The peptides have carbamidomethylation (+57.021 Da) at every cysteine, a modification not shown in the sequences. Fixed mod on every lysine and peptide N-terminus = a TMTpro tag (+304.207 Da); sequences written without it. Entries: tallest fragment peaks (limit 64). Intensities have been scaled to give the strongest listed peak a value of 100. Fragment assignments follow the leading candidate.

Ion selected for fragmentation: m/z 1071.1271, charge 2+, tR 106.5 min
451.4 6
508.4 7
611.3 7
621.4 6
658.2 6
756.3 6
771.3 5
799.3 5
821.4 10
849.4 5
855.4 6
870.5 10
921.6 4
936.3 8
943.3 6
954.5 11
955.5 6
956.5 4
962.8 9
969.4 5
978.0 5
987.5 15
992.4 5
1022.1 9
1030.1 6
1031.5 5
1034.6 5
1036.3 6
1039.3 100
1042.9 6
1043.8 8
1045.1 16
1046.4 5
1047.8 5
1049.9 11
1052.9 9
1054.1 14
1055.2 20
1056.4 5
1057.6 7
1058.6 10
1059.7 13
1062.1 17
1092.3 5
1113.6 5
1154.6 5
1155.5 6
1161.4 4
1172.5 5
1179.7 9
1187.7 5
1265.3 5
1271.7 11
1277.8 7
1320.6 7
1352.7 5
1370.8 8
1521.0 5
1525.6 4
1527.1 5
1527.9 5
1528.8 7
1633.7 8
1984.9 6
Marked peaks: y1 +K at 451.4 | y2 +G at 508.4 | y3 +L at 621.4 | y6 +DTV at 936.3 | y9 +SGV at 1179.7 | b5 at 849.4 | b6 +L at 962.8 | b7 +S at 1049.9 | b10 +GVD at 1320.6 | b13 +TVL at 1633.7 | b7-H2O at 1031.5 | b9-H2O at 1187.7 | y5 or a5 at 821.4 | p-H2O^2 at 1062.1
Candidate: LGQM(ox)VLSGVDTVLGK
Match confidence: very strong
Precursor mass error: -1.2 ppm
Neutral mass: 2140.240 Da
Residues whose order the peaks leave open: L1-V5, G8-V9, T11-V12

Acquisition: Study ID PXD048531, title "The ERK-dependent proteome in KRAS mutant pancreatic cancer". Source organism: Homo sapiens. Sample conditions: material: cultured cells; health: pancreatic ductal adenocarcinoma (KRAS mutant); extract: total peptides (global proteome); multiplexed conditions: SCH772984 1 uM vs vehicle (DMSO), 1 h and 24 h; fraction: 8. The peptides come from proteins digested with trypsin. The peptide ions were fragmented by CID; the mass spectrometer was Orbitrap Fusion Lumos. The fragment scans are low resolution (about ±0.5 m/z).